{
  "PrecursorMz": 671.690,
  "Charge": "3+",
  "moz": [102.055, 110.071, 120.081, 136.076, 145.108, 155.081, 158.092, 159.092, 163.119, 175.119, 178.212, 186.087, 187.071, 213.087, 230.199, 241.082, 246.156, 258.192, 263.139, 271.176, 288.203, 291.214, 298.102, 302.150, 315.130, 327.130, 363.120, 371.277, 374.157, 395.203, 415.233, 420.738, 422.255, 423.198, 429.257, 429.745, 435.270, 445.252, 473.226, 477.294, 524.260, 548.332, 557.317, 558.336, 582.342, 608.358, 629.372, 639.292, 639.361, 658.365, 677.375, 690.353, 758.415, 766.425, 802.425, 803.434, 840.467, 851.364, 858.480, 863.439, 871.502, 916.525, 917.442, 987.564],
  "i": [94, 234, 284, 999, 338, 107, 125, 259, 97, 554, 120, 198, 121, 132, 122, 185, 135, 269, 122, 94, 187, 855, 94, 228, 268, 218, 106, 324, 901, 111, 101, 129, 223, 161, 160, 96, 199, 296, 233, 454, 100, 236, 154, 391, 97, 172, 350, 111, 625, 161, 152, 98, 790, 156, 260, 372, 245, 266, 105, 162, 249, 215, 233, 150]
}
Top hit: DLGHPGLLLAYGEEAWK(itraq4)
Assignment confidence: very high
Modified residues: an iTRAQ 4-plex tag on K17
Chemical formula: C91[13C]3H141N22[15N]O26
Monoisotopic mass: 2012.0489 Da
Cleavages seen: 10 of 16
Source protein: Ciliary microtubule inner protein 2A (Cimip2a, Q9D4K5)
Location: 147-163
Species: Mus musculus
Neutral mass: 2012.048 Da
Assigned peaks: 136.076 imm Y; 291.214 y1; 477.294 y2; 803.434 b8; 145.108 whole tag; 159.092 imm W; 548.332 y3; 110.071 imm H; 916.525 b9; 863.439 y6; 423.198 b4; 677.375 y4; 987.564 b10; 395.203 y5-17(2+); 690.353 b7; 102.055 imm E

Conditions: Sampled organism(s): Mus musculus. Conditions of this sample: material: sperm; itraq mix: Cmtm4 knockout and wild type. Protein digestion was performed with trypsin. Spectra were acquired on Q Exactive.